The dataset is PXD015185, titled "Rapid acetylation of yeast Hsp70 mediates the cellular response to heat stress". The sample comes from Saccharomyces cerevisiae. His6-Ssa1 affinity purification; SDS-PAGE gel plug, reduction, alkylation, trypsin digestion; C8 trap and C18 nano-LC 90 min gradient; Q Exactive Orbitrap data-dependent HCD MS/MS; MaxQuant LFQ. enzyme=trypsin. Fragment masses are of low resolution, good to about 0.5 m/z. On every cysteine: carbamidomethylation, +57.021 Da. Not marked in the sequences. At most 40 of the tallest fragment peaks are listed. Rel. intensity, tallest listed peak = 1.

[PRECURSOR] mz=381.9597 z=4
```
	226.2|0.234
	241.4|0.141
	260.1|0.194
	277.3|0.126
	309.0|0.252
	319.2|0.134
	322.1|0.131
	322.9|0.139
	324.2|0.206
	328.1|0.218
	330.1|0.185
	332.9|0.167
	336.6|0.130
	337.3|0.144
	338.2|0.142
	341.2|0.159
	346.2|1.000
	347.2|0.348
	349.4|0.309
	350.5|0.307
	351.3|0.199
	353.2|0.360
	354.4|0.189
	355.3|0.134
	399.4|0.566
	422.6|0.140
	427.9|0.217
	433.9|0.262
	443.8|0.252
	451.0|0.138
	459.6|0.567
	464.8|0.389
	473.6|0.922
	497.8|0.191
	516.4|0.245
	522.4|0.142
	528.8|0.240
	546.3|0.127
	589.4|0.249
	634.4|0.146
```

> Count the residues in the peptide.
It contains 13 residues.

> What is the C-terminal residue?
K = lysine.

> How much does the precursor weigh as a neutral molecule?
Neutral mass: 1523.810 Da; formula: (m/z − 1.00728) × 4.

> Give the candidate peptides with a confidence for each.
KPQQFVPHSESIK
Confidence: high, 90%
Close rivals: none

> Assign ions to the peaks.
  260.1 y(2)
  399.4 y(7)²⁺
  522.4 y(9)²⁺
  226.2 b(2)

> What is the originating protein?
Inositol hexakisphosphate kinase 1 (KCS1, Q12494), residues 281 to 293.

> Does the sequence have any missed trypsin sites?
No missed sites.